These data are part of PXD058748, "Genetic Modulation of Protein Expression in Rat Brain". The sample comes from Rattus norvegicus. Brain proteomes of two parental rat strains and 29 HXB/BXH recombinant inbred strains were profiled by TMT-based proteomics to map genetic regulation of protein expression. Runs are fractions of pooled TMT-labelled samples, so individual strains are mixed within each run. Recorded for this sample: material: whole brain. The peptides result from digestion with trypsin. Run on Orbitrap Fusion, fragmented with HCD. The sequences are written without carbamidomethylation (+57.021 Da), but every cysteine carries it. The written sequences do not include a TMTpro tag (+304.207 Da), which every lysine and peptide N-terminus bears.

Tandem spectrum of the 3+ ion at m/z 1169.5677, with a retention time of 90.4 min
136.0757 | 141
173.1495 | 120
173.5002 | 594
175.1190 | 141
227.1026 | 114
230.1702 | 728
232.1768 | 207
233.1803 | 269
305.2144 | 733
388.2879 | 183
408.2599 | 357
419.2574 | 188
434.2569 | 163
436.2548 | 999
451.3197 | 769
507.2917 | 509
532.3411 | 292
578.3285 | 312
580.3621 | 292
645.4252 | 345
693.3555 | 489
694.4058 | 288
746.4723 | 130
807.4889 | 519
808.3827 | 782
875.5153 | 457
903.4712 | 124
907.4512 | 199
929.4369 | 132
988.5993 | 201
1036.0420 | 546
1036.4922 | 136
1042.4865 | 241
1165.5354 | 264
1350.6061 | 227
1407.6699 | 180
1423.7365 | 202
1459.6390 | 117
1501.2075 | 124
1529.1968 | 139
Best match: MAADDVEEYMIERPEPEFQDLNEK
Confidence: secure, 99%
Modifications: only the fixed ones
Formula: C140[13C]14H238N32[15N]4O52S2
Precursor mass error: -1.9 ppm
Backbone bonds with an ion: 16 of 23
Organism: Rattus norvegicus
Measured neutral mass: 3505.681 Da
Order not shown by the fragments: Y9-M10, I11-E12, P14-E15, P16-D20
Interpreted peaks: [(136.08, "Imm-Y"), (227.10, "PE internal"), (305.21, "intact tag"), (408.26, "a1"), (436.25, "b1"), (451.32, "y1"), (507.29, "b2"), (578.33, "b3"), (580.36, "y2"), (693.36, "b4"), (694.41, "y3"), (807.49, "y4"), (808.38, "b5"), (903.47, "y12²⁺"), (907.45, "b6"), (929.44, "b13²⁺"), (1036.49, "b7"), (1042.49, "b15²⁺"), (1165.54, "b8"), (1350.61, "b20²⁺"), (1407.67, "y20²⁺"), (1423.74, "y9"), (1459.64, "b10")]